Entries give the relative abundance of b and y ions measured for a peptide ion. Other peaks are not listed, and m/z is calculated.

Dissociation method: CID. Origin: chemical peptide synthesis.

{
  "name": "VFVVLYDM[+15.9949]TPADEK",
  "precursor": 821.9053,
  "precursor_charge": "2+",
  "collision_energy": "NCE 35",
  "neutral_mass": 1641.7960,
  "peaks": [[1085.446,100,"y9"],[559.272,63,"y5"],[922.382,52,"y8"],[1198.530,48,"y10"],[1084.538,29,"b9"],[558.365,20,"b5"],[660.320,19,"y6"],[721.428,19,"b6"],[1297.598,19,"y11"],[346.213,17,"b3"],[983.491,13,"b8"],[698.837,12,"y12²⁺"],[445.281,11,"b4"],[649.303,9,"y11²⁺"],[807.355,9,"y7"],[1367.655,9,"b12"],[247.144,7,"b2"],[1496.698,7,"b13"],[391.182,6,"y3"],[1252.628,6,"b11"],[276.155,4,"y2"],[599.768,4,"y10²⁺"],[836.455,4,"b7"],[1396.667,4,"y12"],[772.371,3,"y13²⁺"],[1181.591,3,"b10"],[462.219,2,"y4"]]
}

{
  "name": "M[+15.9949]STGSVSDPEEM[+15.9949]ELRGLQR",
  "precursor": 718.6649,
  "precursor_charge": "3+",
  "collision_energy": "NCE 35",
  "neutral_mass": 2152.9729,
  "peaks": [[909.936,100,"y16²⁺"],[788.375,78,"y13²⁺"],[687.346,70,"y11²⁺"],[960.460,62,"y17²⁺"],[837.909,38,"y14²⁺"],[881.425,28,"y15²⁺"],[744.859,22,"y12²⁺"],[1003.976,13,"y18²⁺"],[666.276,8,"b7"],[781.303,8,"b8"],[629.384,7,"y5"],[235.075,5,"b2"],[574.298,5,"y9²⁺"],[878.356,5,"b9"],[480.176,3,"b5"],[579.244,3,"b6"],[638.819,3,"y10²⁺"],[841.356,3,"b15²⁺"],[371.738,2,"y6²⁺"],[869.867,2,"b16²⁺"],[990.438,2,"b18²⁺"]]
}

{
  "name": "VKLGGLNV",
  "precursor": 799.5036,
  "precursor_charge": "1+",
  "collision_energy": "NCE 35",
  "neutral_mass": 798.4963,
  "peaks": [[568.382,100,"b6"],[682.425,93,"b7"],[572.340,66,"y6"],[700.435,64,"y7"],[455.298,26,"b5"],[341.255,17,"b3"],[459.256,12,"y5"],[398.276,5,"b4"],[228.171,4,"b2"],[402.235,3,"y4"],[232.129,2,"y2"],[345.213,1,"y3"]]
}

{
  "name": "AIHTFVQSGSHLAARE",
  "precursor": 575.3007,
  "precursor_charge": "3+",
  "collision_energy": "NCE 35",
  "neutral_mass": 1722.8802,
  "peaks": [[701.857,100,"y13²⁺"],[651.333,85,"y12²⁺"],[446.236,46,"y4"],[559.320,38,"y5"],[770.387,35,"y14²⁺"],[304.162,27,"y2"],[322.187,27,"b3"],[464.236,19,"y9²⁺"],[348.693,15,"y6²⁺"],[639.833,15,"b12²⁺"],[927.464,15,"y9"],[375.199,12,"y3"],[423.235,12,"b4"],[528.265,12,"y10²⁺"],[583.291,12,"b11²⁺"],[696.379,12,"y6"],[420.720,8,"y8²⁺"],[669.372,8,"b6"],[675.352,8,"b13²⁺"],[783.411,8,"y7"],[840.432,8,"y8"],[1055.523,8,"y10"],[392.209,4,"y7²⁺"],[471.246,4,"b9²⁺"],[577.799,4,"y11²⁺"],[788.921,4,"b15²⁺"],[797.430,4,"b7"]]
}